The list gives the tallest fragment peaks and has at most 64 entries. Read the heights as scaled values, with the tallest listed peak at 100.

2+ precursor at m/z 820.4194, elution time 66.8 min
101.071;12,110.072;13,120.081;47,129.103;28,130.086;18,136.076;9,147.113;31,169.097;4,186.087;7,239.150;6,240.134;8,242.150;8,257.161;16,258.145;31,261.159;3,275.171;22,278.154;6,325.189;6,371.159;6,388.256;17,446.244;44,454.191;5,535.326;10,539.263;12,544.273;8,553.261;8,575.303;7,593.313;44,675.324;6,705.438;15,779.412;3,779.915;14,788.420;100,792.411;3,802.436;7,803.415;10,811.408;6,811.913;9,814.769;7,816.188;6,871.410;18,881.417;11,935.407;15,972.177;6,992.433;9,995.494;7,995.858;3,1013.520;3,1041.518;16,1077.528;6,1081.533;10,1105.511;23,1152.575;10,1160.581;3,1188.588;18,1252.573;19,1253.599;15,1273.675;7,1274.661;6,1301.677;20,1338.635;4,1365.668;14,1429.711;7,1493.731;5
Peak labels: 101.071 is immonium Q; 120.081 is immonium F; 129.103 is y(1)-H2O; 130.086 is y(1)-NH3; 147.113 is y(1); 186.087 is b(2); 257.161 is y(2)-H2O; 258.145 is y(2)-NH3; 275.171 is y(2); 388.256 is y(3); 535.326 is y(4); 553.261 is b(10)²⁺; 705.438 is y(6); 788.420 is precursor-CH4SO²⁺; 811.408 is precursor-H2O²⁺; 811.913 is precursor-NH3²⁺; 871.410 is b(8)-CH4SO; 935.407 is b(8); 992.433 is b(9); 1041.518 is b(10)-CH4SO; 1105.511 is b(10); 1188.588 is b(11)-CH4SO; 1252.573 is b(11); 1301.677 is b(12)-CH4SO; 1365.668 is b(12); 1493.731 is b(13)
Rank 1: ANIM[Oxidation]RMSDGLFLQK
Match probability: 0.60
Lower-ranked matches: ANIMRM[Oxidation]SDGLFLQK 0.40
Localization is not certain.

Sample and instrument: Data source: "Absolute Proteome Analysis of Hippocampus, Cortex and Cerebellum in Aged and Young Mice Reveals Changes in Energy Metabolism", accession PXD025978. The sample was prepared from Mus musculus. Experimental condition: strain: C57BL/10J; extract: SDS lysate, MED FASP LysC and trypsin digest. Proteolysis: trypsin. Acquisition details: instrument Q Exactive HF, fragmentation HCD.